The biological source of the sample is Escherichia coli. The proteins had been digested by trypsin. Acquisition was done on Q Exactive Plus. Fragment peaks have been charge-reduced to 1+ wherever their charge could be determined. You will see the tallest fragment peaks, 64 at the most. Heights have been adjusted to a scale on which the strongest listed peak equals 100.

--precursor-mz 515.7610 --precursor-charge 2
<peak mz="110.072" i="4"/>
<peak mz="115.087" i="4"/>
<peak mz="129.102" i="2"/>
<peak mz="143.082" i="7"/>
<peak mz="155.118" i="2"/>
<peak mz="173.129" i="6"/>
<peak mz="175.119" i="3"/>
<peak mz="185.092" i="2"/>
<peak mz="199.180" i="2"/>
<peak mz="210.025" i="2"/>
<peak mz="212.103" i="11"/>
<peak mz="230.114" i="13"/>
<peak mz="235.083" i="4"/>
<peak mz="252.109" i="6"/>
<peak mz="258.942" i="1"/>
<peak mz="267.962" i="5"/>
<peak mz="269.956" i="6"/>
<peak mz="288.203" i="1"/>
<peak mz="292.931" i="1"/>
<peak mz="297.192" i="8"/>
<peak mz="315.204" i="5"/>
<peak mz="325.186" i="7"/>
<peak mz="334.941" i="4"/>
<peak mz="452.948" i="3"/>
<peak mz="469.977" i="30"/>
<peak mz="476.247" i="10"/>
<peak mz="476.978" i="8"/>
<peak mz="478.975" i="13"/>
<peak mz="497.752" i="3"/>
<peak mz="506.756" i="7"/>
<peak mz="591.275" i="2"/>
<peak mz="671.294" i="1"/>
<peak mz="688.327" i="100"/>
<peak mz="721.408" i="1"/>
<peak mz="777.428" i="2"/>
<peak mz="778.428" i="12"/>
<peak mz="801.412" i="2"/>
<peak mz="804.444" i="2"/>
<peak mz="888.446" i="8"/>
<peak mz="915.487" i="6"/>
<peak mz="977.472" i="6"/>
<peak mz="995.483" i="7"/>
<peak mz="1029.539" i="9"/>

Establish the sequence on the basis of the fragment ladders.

Precursor m/z = 515.7610, charge = 2+, neutral mass = 1029.507 Da.

y ladder from the C-terminus, baseline water + proton = 19.018:
y1 175.119: +156.101 = R
y ion 476.247: +301.128 = residues not identified by this step
y ion 591.275: +115.028 = D
y ion 688.327: +97.052 = P
y ion 801.412: +113.085 = L/I
y ion 888.446: +87.034 = S
Spacing between the final y ion and MH+: 142.07 = maybe A + A

Start at 1.007 (a proton) and follow the b series from the N-terminus:
b2 143.082: +142.075 = maybe A + A
b3 230.114: +87.032 = S

From these steps alone: {142.075}SLPD{301.128}R. Mass does not tell L from I, so L stands for either.

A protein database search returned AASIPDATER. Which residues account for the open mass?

- AA: calculated 142.074, observed 142.075
- ATE: calculated 301.127, observed 301.128
Peptide mass: 1029.509 Da (calculated).

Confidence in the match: 99%
Assigned peaks: 175.119 y1 +R; 476.247 y4 +ATE; 591.275 y5 +D; 688.327 y6 +P; 801.412 y7 +I; 888.446 y8 +S; 143.082 b2 +AA; 230.114 b3 +S; 671.294 y6-17; 212.103 b3-18; 325.186 b4-18; 115.087 a2; 506.756 parent-18^2